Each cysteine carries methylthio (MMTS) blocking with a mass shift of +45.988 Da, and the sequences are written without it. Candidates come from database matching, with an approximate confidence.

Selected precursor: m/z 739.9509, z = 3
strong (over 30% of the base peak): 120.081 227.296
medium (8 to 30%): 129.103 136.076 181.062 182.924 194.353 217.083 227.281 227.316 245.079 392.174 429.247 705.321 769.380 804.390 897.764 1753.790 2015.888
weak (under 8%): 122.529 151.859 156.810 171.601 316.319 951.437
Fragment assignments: [(705.321, "y(6)"), (804.390, "y(7) +V"), (951.437, "y(8) +F"), (129.103, "y(1)-H2O"), (120.081, "Imm-F"), (136.076, "Imm-Y")]
Ranked matches:
* CGDFCQATYDAFVNDQNSK (0.60)
* something unlisted (0.40)
Precursor neutral mass: 2216.831 Da

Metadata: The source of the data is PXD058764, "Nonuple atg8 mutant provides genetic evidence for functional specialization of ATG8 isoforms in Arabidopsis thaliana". organism=Arabidopsis thaliana. Recorded for this sample: strain: Col-0; material: seedlings, 7-day-old; extract: streptavidin pull-down of biotinylated proteins, on-bead trypsin digest. Peptides were produced with trypsin as the protease. Fragmentation: HCD; instrument: Orbitrap Exploris 480.